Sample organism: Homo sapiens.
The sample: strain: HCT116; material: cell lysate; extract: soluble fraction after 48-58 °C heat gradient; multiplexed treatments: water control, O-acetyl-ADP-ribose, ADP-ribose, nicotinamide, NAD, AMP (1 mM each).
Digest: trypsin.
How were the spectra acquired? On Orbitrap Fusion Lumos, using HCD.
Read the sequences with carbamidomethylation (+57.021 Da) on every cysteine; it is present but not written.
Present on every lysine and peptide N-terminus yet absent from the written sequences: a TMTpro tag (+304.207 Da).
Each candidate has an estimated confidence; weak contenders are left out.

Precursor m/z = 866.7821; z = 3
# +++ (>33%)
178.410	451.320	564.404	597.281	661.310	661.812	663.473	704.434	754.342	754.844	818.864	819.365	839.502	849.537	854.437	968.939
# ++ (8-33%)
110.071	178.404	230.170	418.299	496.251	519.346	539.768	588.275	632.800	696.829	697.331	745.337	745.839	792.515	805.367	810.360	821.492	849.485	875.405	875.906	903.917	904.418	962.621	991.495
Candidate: WFTDHSDAGADELGEVIK - 0.99
Molecular formula: C104[13C]14H178N24[15N]4O37
Precursor error: -0.5 ppm
Bonds covered: 14 of 17
Taxon: Homo sapiens
Measured neutral mass: 2597.324 Da
Specificity: one end was not made by the enzyme
Explained peaks:
y1 451.32
y2 564.40
y5 849.54
b11²⁺ isotope 754.84
b11²⁺ 754.34
b12²⁺ isotope 819.37
b7²⁺ 597.28
b12²⁺ 818.86
b4 854.44
b9²⁺ isotope 661.81
y3 663.47
b9²⁺ 661.31
b8²⁺ 632.80
y6 962.62
b10²⁺ isotope 697.33
b14²⁺ isotope 904.42
H immonium 110.07
b10²⁺ 696.83
b13²⁺ isotope 875.91
b5²⁺ 496.25
b11-H2O²⁺ isotope 745.84
b6²⁺ 539.77
y4 792.52
b5 991.50
b11-H2O²⁺ 745.34
b7-H2O²⁺ 588.28
b14²⁺ 903.92
b13²⁺ 875.41